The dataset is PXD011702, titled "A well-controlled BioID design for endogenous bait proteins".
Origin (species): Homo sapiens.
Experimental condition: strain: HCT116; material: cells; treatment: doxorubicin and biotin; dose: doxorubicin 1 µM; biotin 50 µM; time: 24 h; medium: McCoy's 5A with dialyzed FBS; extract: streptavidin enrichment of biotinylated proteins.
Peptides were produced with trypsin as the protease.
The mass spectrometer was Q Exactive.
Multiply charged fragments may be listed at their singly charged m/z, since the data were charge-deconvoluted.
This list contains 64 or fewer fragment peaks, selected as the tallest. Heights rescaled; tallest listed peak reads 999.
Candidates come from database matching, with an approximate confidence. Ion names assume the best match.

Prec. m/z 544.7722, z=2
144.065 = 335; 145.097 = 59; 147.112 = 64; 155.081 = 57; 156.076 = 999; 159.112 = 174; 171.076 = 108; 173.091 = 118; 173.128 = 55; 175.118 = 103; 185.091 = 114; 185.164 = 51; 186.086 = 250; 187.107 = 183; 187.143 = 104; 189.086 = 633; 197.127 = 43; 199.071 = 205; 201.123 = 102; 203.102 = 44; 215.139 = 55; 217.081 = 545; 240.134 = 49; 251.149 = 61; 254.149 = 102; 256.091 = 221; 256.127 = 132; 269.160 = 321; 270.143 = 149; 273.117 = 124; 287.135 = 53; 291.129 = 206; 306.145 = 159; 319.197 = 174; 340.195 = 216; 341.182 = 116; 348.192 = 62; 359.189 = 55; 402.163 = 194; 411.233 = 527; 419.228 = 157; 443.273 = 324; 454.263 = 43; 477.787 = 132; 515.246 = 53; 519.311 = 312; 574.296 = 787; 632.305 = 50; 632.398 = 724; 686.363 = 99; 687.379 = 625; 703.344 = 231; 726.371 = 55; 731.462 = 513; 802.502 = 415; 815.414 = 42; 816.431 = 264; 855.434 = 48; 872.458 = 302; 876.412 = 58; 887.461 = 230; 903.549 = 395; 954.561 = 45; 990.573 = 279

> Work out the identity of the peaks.
156.076 = y1, 186.086 = internal-GQ, 189.086 = a2, 199.071 = b2-H2O, 217.081 = b2, 251.149 = y2-H2O, 256.091 = b3-H2O, 269.160 = y2, 287.135 = internal-TGQ, 306.145 = internal-YAA, 340.195 = y3, 348.192 = internal-LYA, 402.163 = b4, 411.233 = y4, 419.228 = internal-LYAA, 515.246 = b5, 574.296 = y5, 687.379 = y6, 855.434 = y8-NH3, 872.458 = y8

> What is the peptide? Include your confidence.
DTGQLYAALH (near certain, 99%)

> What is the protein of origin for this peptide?
Ran-binding protein 3 (RANBP3, Q9H6Z4), residues 496 to 505.

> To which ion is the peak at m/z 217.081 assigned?
Ion b2 is the peak at m/z 217.081: the first 2 residues (DT), charge 1+.

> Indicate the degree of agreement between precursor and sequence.
The theoretical value, m/z 544.7722, yields a relative error of 0.0 ppm.

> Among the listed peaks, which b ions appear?
b2, b4 and b5.